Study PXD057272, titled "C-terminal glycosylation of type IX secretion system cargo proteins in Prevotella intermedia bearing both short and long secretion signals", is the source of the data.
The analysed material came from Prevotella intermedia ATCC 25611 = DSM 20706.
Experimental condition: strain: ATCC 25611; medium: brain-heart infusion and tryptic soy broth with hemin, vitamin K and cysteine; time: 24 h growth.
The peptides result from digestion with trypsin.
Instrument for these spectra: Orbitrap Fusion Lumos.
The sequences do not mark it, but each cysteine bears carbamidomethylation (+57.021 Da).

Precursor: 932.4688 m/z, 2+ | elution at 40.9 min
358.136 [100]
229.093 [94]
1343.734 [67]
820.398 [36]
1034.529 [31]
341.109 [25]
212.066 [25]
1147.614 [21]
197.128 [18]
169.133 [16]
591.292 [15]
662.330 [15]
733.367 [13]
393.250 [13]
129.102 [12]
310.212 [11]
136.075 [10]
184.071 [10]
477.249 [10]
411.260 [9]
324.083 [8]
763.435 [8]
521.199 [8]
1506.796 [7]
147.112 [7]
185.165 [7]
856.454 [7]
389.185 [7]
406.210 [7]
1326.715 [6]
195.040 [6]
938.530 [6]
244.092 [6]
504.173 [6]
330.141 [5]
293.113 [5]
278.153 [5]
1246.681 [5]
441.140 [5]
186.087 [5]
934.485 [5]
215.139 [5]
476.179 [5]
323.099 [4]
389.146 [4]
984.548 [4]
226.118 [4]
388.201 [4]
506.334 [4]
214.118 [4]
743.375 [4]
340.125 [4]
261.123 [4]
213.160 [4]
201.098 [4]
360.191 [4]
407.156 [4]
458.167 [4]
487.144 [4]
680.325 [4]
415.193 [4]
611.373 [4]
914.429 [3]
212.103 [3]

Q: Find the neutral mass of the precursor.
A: The value is 1862.923 Da, the product of (m/z − 1.00728) and 2.

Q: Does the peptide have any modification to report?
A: No, nothing to report.

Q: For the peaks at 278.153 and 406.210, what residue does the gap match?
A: Gap of 128.057 observed, consistent with residue mass 128.059 for glutamine (Q).

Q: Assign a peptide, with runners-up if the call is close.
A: NNEYPVITISAANAQMK, 0.99

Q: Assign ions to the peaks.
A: y1-18 at 129.102, Imm-Y at 136.075, y1 at 147.112, internal PV-28 at 169.133, internal VI-28 at 185.165, internal AN at 186.087, internal PV at 197.128, a2 at 201.098, b2-17 at 212.066, internal VI at 213.160, internal IT at 215.139, b2 at 229.093, internal NE at 244.092, y2-17 at 261.123, y2 at 278.153, internal EY at 293.113, internal PVI at 310.212, a3 at 330.141, b3-18 at 340.125, b3-17 at 341.109, b3 at 358.136, internal YPV at 360.191, y3-18 at 388.201, internal NEY-18 at 389.146, y3-17 at 389.185, y3 at 406.210, internal NEY at 407.156, internal PVIT at 411.260, y4 at 477.249, b4-17 at 504.173, b4 at 521.199, y5 at 591.292, internal PVITIS at 611.373, y6 at 662.330, y7 at 733.367, y8 at 820.398, b8-17 at 914.429, y10 at 1034.529, y11 at 1147.614, y12 at 1246.681, y13-17 at 1326.715, y13 at 1343.734, y14 at 1506.796

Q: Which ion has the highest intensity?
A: The signal at m/z 358.136 corresponds to b3, namely the first 3 residues (NNE), charge 1+.

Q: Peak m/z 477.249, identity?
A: The ion y4 gives the peak at m/z 477.249; it corresponds to the last 4 residues (AQMK), charge 1+.

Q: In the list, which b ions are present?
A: b2, b3 and b4.

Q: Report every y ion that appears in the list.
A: y1, y2, y3, y4, y5, y6, y7, y8, y10, y11, y12, y13 and y14.